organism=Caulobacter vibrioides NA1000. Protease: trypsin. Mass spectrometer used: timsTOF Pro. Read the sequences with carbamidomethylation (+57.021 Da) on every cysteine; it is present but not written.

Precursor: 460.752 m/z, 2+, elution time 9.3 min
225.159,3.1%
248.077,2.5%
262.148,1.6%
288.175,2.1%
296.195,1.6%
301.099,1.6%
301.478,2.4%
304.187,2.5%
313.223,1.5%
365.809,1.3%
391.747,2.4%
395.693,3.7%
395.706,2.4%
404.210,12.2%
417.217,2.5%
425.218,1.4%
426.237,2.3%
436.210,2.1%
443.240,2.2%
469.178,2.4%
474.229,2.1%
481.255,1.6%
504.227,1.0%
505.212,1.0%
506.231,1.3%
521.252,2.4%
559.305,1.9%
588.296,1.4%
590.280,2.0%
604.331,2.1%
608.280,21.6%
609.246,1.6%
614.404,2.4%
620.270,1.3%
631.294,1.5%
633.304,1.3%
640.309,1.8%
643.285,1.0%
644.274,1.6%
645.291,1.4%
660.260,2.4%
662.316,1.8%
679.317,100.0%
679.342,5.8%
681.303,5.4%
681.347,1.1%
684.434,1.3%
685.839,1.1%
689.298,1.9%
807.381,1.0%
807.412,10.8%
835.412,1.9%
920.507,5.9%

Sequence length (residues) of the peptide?
The peptide is 8 residues long.

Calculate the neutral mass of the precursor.
919.489 Da, the result of (m/z minus 1.00728) times 2.

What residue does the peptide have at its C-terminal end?
Residue: arginine (R).

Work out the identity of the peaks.
225.159 b2-NH3; 296.195 b3-NH3; 313.223 b3; 395.693 y7-NH3²⁺; 404.210 y7²⁺; 504.227 y4-NH3; 521.252 y4; 608.280 y5; 679.317 y6; 807.412 y7

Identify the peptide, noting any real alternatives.
LKASCSVR (99%)

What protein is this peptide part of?
Uncharacterized protein (CCNA_01520, A0A0H3C9L7), residues 47 to 54.

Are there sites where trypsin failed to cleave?
1 skipped, after K2.